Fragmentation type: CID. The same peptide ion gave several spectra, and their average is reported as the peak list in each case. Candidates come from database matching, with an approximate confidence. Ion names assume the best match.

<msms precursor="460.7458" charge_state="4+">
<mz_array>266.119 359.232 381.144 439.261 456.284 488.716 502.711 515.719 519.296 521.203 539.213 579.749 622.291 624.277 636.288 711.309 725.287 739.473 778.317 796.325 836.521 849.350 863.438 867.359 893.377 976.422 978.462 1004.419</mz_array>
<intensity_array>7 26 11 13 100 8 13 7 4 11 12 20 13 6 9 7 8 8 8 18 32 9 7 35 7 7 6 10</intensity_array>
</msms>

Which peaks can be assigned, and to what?
359.23 = y3; 456.28 = y4; 739.47 = y7; 836.52 = y8; 266.12 = b3; 381.14 = b4; 539.21 = b6; 725.29 = b7; 796.33 = b8; 867.36 = b9; 1004.42 = b10; 502.71 = b10²⁺; 579.75 = b12²⁺; 636.29 = b13²⁺; 439.26 = y4-NH3; 521.20 = b6-H2O; 778.32 = b8-H2O; 849.35 = b9-H2O; 976.42 = a10

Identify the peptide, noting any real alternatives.
AGHDGTWAAHPGLIPAIR, 99%

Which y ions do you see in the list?
y3, y4, y7 and y8.